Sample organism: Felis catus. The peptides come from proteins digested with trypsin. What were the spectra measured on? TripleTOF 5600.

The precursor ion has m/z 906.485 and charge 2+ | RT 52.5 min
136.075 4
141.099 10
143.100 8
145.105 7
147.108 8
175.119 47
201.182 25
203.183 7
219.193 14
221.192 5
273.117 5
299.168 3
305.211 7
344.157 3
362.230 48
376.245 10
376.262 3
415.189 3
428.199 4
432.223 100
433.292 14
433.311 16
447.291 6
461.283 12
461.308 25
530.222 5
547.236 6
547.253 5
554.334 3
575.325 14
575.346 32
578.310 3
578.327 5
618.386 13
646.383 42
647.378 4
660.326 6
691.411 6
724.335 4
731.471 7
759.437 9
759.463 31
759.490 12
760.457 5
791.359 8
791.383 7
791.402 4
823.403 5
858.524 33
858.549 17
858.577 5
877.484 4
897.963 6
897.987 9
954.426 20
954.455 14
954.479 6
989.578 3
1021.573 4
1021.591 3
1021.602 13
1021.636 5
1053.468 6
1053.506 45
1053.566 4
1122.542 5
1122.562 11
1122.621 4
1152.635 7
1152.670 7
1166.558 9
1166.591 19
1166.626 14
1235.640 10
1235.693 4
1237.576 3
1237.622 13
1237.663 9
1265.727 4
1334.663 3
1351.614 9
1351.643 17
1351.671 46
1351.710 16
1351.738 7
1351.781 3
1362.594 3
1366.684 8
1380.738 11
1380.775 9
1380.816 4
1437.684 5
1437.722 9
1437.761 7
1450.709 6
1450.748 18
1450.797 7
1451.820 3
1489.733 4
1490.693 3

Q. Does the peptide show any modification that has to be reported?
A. Yes, it carries an iTRAQ 8-plex tag on the N-terminus.

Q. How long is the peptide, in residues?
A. It contains 14 residues.

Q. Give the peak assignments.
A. 136.075 -> immonium Y, 175.119 -> y1, 273.117 -> y2-NH3, 305.211 -> cleaved tag, 344.157 -> y3-NH3, 362.230 -> b1, 415.189 -> y4-NH3, 432.223 -> y4, 433.311 -> a2, 461.308 -> b2, 530.222 -> y5-NH3, 547.253 -> y5, 575.346 -> b3, 618.386 -> a4, 646.383 -> b4, 660.326 -> y6, 731.471 -> a5, 759.463 -> b5, 791.383 -> y7, 858.524 -> b6, 897.963 -> parent-NH3++, 954.426 -> y8, 1021.602 -> b7, 1053.506 -> y9, 1152.635 -> b8, 1166.591 -> y10, 1237.622 -> y11, 1265.727 -> b9, 1334.663 -> y12-NH3, 1351.671 -> y12, 1380.738 -> b10, 1450.748 -> y13

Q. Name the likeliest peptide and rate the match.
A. [+304.2054]-GVNAIVYMIDAADR (99%)
Probably co-isolated: [+304.2054]-AAMIWIVGEYAER (2+), giving 578.327 -> b3, 691.411 -> b4, 1122.562 -> y9, 1235.640 -> y10, 1366.684 -> y11, 1437.722 -> y12